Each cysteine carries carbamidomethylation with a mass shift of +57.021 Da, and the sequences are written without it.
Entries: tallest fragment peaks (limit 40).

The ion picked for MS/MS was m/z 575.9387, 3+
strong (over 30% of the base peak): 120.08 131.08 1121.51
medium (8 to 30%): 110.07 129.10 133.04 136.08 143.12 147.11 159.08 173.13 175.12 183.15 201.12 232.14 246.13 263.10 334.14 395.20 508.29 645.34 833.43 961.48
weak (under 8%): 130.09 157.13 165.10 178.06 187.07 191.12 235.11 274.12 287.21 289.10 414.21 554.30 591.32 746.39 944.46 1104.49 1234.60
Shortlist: {"SAFDALCQSTHLYGR": "very high"}
Calculated mass: 1724.7941 Da
Error: +0.1 ppm
Observed mass: 1724.794 Da
Assignments: 110.07 imm(H), 120.08 imm(F), 131.08 a2, 133.04 imm(C(cam)), 136.08 imm(Y), 159.08 b2, 175.12 y1, 187.07 int. DA, 232.14 y2, 235.11 int. FD-CO, 246.13 int. LC-CO, 263.10 int. FD, 274.12 int. LC, 289.10 int. CQ, 334.14 int. AFD, 395.20 y3, 414.21 int. HLY, 508.29 y4, 645.34 y5, 746.39 y6, 833.43 y7, 944.46 y8-NH3, 961.48 y8, 1104.49 y9-NH3, 1121.51 y9, 1234.60 y10

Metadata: The study covers Spodoptera frugiperda and Trichoplusia ni. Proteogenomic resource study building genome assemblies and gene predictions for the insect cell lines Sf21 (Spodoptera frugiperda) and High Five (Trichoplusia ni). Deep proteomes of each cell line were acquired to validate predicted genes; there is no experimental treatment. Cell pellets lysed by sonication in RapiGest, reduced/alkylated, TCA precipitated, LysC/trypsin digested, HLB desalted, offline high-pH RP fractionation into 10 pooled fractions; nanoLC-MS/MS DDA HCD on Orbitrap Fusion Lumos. Sample details: strain: Sf21; material: cells; extract: tryptic peptides, high pH reversed-phase prefractionated; method: MaxQuant Andromeda peak list, HCD FTMS. Peptides were generated by digestion with trypsin. The software merged each recognised isotope cluster into one peak at charge 1.